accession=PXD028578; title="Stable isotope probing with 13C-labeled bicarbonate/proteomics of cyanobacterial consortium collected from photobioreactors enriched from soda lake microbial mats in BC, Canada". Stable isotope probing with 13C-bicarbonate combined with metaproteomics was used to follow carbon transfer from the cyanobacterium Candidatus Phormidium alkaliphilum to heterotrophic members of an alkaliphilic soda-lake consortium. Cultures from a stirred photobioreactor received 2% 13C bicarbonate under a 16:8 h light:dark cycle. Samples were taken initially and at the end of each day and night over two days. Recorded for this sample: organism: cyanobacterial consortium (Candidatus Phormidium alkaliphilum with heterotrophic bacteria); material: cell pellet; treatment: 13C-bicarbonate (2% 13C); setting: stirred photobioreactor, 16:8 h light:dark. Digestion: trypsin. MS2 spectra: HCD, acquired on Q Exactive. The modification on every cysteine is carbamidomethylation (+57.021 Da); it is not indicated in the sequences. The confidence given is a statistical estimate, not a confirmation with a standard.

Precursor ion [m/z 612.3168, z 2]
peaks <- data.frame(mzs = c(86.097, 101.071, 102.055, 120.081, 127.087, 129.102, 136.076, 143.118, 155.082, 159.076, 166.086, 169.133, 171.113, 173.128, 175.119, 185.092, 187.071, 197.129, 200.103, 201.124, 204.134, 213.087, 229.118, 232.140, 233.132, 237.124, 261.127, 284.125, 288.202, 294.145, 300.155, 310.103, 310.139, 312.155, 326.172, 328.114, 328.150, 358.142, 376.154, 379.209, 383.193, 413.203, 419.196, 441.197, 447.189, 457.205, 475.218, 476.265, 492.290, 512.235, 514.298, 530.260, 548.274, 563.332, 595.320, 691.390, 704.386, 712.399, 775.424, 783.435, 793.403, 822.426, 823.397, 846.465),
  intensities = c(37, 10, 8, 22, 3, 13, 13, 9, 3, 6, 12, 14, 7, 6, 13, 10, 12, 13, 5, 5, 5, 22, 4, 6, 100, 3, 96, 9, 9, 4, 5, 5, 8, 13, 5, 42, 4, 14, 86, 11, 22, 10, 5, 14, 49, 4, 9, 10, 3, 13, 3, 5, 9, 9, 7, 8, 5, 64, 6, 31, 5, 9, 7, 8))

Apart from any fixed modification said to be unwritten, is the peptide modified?
No.

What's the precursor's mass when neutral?
Using (m/z − 1.00728) × 2, the mass is 1222.619 Da.

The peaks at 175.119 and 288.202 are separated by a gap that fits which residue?
Gap 113.083: leucine or isoleucine (L/I), residue mass 113.084.

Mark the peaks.
immonium L/I = 86.097 | immonium E = 102.055 | y1 = 175.119 | a2 = 185.092 | b2 = 213.087 | y2 = 288.202 | int DLA = 300.155 | b3-H2O = 310.103 | int TPE-H2O = 310.139 | int PDL = 326.172 | b3 = 328.114 | int TPE = 328.150 | a4 = 413.203 | b4 = 441.197 | b5 = 512.235 | y4 = 514.298 | y6 = 712.399 | y7 = 783.435

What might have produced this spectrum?
DPDLAPTPEIR
Assignment confidence: firm
Close rivals: nothing close